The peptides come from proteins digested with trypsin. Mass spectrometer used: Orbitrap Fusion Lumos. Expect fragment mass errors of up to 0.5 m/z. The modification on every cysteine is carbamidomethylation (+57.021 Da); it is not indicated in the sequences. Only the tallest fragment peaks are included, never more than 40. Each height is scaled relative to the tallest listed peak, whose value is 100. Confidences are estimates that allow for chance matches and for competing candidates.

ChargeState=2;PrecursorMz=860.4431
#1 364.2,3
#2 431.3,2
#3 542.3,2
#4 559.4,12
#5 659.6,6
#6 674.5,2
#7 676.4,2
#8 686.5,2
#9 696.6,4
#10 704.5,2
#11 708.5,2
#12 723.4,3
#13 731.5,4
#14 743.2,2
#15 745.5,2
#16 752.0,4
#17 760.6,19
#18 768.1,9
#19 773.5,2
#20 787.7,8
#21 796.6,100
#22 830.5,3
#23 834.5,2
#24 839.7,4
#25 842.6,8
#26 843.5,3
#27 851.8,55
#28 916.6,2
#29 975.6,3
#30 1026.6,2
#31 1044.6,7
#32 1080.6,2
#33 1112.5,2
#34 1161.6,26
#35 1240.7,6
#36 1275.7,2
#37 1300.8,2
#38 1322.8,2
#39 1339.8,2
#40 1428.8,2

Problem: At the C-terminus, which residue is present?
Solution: The residue is lysine (K).

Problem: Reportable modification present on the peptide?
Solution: No.

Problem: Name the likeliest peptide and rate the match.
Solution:
1) AEYVGRGELADRQQK, 99%

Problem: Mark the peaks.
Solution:
ion	m/z
precursor-H2O(2+)	851.8
b11	1161.6
y13(2+)	760.6
y4	559.4
b14(2+)	787.7
y9	1044.6
y11-NH3	1240.7
b3	364.2
b13(2+)	723.4
b9	975.6
b6	676.4
a8	834.5
y6	745.5
y12-NH3	1339.8
y4-NH3	542.3
y9-H2O	1026.6
y5	674.5

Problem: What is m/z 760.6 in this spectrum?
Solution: m/z 760.6, ion y13(2+), the last 13 residues (YVGRGELADRQQK), charge 2+.

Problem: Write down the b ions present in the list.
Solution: b3, b6, b9, b11, b13 and b14.

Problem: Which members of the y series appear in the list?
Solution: y4, y5, y6, y9 and y13.

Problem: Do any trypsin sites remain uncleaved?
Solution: The sequence shows 2: after R6 and R12.